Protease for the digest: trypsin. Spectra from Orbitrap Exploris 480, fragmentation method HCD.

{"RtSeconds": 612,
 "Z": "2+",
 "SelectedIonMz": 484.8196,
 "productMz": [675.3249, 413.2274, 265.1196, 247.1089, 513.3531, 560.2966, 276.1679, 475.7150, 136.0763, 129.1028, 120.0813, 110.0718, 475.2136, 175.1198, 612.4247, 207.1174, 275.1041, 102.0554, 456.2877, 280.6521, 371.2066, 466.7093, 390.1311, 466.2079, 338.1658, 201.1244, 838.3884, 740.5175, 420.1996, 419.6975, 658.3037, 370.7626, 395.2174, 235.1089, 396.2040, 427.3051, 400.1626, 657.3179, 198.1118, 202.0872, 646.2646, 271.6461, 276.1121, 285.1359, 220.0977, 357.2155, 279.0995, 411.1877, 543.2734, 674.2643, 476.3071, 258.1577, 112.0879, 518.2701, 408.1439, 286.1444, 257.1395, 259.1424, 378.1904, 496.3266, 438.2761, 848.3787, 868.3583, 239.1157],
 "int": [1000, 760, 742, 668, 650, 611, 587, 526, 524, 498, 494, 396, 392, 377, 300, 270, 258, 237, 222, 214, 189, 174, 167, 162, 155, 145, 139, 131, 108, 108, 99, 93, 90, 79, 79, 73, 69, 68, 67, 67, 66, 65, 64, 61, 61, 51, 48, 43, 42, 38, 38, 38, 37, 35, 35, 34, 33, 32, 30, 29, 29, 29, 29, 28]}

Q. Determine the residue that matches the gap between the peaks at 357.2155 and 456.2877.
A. With a residue mass of 99.0684, valine (V) matches the gap of 99.0722.

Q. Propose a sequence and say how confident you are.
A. {"DLKVPLKR": "almost certain"}

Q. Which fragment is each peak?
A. y4 = 513.3531; y1 = 175.1198; y5 = 612.4247; b4 = 456.2877; a2 = 201.1244; y6 = 740.5175; y6^2+ = 370.7626; y7^2+ = 427.3051; b3 = 357.2155; p-NH3^2+ = 476.3071; Imm-R-NH3 = 112.0879; y4-NH3 = 496.3266; b4-H2O = 438.2761
Probable co-eluting peptide: EYDFHTR [z=2] - y2 = 276.1679; b3 = 408.1439; y3 = 413.2274; y4 = 560.2966; y5 = 675.3249; y6 = 838.3884